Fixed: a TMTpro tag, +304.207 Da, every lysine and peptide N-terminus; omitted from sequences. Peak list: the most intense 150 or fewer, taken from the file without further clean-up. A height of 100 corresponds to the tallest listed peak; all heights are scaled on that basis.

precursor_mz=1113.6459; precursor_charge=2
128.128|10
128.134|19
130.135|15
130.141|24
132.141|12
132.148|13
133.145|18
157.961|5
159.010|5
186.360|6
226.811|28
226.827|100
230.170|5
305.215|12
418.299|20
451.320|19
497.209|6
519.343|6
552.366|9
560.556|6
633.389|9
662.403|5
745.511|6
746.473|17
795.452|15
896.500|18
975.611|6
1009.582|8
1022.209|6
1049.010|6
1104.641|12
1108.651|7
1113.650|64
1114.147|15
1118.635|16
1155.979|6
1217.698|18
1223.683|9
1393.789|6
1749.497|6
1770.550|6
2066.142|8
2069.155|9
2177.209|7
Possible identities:
* LTNLSGIDVLTNETK (0.99)
Modified residues: only the fixed ones
Chemical formula: C85[13C]14H170N20[15N]4O32
Error: +0.4 ppm
Measured neutral mass: 2225.277 Da
Fragment annotation: 1113.65 p(2+), 130.14 tag reporter, 418.30 b1, 128.13 tag reporter, 451.32 y1, 1217.70 b9, 133.15 tag reporter, 896.50 y5, 746.47 b4, 1118.64 b8, 130.14 tag reporter, 1114.15 p(2+) iso1, 795.45 y4, 132.15 tag reporter, 1104.64 p-H2O(2+), 132.14 tag reporter, 305.22 tag ion, 128.13 tag reporter, 552.37 y2, 633.39 b3, 1223.68 y8, 1009.58 y6, 1108.65 y7, 519.34 b2, 1393.79 y10

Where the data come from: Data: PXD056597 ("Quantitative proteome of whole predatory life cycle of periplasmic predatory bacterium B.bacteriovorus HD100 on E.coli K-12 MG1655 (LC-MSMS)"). Species of origin: Bdellovibrio bacteriovorus HD100. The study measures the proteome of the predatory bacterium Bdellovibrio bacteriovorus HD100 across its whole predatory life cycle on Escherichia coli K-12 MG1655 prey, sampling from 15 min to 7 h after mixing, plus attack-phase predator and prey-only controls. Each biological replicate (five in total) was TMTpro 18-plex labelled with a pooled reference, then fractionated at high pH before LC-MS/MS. Conditions of this sample: strain: HD100 and K-12 MG1655; material: cell pellet; genotype: wild type; medium: Ca/HEPES buffer. The peptides result from digestion with trypsin. Source instrument: Orbitrap Fusion Lumos.